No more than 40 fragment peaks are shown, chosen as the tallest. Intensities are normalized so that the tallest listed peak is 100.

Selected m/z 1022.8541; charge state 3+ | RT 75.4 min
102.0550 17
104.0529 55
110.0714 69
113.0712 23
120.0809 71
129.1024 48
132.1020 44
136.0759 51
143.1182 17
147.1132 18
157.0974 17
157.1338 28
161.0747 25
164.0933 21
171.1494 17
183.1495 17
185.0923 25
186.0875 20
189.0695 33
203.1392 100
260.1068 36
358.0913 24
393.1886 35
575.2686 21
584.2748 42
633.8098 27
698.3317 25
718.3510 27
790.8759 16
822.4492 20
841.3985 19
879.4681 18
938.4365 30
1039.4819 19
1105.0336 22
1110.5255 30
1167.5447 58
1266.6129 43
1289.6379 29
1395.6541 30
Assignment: TPGHPEVGYTAGVETTTGPLGQGIANAVGMAI
Match confidence: 90%
Modified residues: none
Bonds covered: 10 of 31
Neutral mass: 3065.540 Da
Cleavage: one end was not made by the enzyme
Residues the ladder does not order: T1-H4, P5-V7, G8-Y9, T15-M30
Assigned peaks: 203.1392 (y2+), 110.0714 (imm. H), 1167.5447 (b12+), 104.0529 (imm. M), 136.0759 (imm. Y), 129.1024 (int VG-CO), 132.1020 (y1+), 1266.6129 (b13+), 584.2748 (b12++), 260.1068 (int GMA), 393.1886 (b4+), 189.0695 (int GM), 938.4365 (b9+), 1110.5255 (b11+), 1395.6541 (b14+), 718.3510 (b7+), 633.8098 (b13++), 161.0747 (int GM-CO), 698.3317 (b14++), 575.2686 (b12-H2O++), 186.0875 (int GQ), 1039.4819 (b10+), 102.0550 (imm. E), 157.0974 (int VG)

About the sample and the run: The proteins were cleaved with trypsin. For these spectra the fragmentation method was HCD.